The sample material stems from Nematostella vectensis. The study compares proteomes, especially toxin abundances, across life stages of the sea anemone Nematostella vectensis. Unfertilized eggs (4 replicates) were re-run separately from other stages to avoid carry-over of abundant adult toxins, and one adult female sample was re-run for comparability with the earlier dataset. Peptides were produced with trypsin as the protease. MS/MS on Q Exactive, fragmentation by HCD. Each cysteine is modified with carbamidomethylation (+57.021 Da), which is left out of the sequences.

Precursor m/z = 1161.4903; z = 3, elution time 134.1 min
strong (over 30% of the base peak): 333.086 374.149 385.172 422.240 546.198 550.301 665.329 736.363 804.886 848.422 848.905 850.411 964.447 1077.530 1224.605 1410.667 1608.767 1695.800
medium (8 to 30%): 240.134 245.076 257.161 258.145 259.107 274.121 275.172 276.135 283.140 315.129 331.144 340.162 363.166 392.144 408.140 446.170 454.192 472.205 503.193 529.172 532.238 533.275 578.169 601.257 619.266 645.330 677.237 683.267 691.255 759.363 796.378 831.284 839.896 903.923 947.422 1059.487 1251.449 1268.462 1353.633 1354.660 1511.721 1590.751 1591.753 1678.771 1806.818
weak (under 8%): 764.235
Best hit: [Carbamyl]-GLCGDMNGEQYDEFQSPTGEFLNNADQFQK
How sure: low
Peak annotations: internal-DE at 245.076, y2-H2O at 257.161, y2-NH3 at 258.145, internal-LC at 274.121, y2 at 275.172, internal-FQ at 276.135, internal-GEQ at 315.129, internal-LCG at 331.144, internal-CGD at 333.086, internal-FQS at 363.166, b3 at 374.149, internal-PTGE at 385.172, internal-DEF at 392.144, internal-YDE at 408.140, y3 at 422.240, internal-LCGD at 446.170, internal-PTGEF at 532.238, y4-NH3 at 533.275, b5 at 546.198, y4 at 550.301, internal-PTGEFL at 645.330, y5 at 665.329, b6 at 677.237, y6 at 736.363, y14-NH3^2 at 796.378, y14^2 at 804.886, b8-NH3 at 831.284, y15-NH3^2 at 839.896, y7 at 850.411, y16-NH3^2 at 903.923, y8-NH3 at 947.422, y8 at 964.447, y9 at 1077.530, y10 at 1224.605, b11-NH3 at 1251.449, b11 at 1268.462, y11 at 1353.633, y12 at 1410.667, y13 at 1511.721, y14-H2O at 1590.751, y14-NH3 at 1591.753, y14 at 1608.767, y15-NH3 at 1678.771, y15 at 1695.800, y16-NH3 at 1806.818